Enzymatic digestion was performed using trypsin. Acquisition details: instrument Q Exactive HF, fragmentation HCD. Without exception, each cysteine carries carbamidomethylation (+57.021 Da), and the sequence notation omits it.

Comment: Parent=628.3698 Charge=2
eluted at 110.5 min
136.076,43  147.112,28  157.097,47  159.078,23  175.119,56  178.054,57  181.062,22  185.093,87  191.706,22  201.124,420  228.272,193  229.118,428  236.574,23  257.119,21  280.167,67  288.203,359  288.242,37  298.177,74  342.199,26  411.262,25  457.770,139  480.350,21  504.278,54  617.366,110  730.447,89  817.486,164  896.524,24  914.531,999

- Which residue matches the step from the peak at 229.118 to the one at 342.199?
  Between the peaks lies a gap of 113.081, matching leucine or isoleucine (L/I), for which the residue mass is 113.084.

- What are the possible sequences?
  - DLIPSLITDLR: near certain, 99%

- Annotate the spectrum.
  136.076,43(n/a)  147.112,28(n/a)  157.097,47(PS-CO internal)  159.078,23(n/a)  175.119,56(y1)  178.054,57(n/a)  181.062,22(n/a)  185.093,87(PS internal)  191.706,22(n/a)  201.124,420(a2)  228.272,193(n/a)  229.118,428(b2)  236.574,23(n/a)  257.119,21(n/a)  280.167,67(IPS-H2O internal)  288.203,359(y2)  288.242,37(n/a)  298.177,74(IPS internal)  342.199,26(b3)  411.262,25(LIPS internal)  457.770,139(y8++)  480.350,21(n/a)  504.278,54(y4)  617.366,110(y5)  730.447,89(y6)  817.486,164(y7)  896.524,24(y8-H2O)  914.531,999(y8)

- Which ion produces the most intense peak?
  The signal at m/z 914.531 corresponds to y8, namely the last 8 residues (PSLITDLR), charge 1+.

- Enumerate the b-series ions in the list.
  b2 and b3.